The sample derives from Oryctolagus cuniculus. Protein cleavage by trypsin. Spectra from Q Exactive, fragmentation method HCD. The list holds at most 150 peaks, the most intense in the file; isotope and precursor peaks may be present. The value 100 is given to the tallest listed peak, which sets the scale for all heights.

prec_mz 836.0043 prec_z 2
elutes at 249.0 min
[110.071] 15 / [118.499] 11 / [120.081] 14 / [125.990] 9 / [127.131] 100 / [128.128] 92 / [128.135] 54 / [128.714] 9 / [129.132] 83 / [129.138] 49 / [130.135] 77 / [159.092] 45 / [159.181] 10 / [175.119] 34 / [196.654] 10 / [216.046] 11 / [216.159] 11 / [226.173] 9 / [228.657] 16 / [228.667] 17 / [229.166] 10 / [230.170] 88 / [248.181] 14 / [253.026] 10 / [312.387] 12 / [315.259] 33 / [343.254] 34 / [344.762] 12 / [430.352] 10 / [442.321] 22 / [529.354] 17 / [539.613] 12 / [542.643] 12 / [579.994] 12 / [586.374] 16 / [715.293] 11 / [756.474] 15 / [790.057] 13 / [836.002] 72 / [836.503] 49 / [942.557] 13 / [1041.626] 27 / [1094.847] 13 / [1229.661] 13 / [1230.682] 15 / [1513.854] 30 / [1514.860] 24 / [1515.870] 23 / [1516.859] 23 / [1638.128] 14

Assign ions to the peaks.
y1+ 175.119; y11+ 1229.661; b1+ 343.254; b2+ 442.321; b3+ 529.354; b4+ 586.374; b6+ 756.474; b7+ 942.557; b8+ 1041.626; a1+ 315.259; prec++ 836.002; Imm-W 159.092; intact tag 230.170; reporter ion 127.131; reporter ion 128.128; reporter ion 128.135; reporter ion 129.132; reporter ion 129.138; reporter ion 130.135; prec++ 13C 836.503

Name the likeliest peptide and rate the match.
(+229.16)-IVSGLGWVWIVGR
Conf.: secure, 99%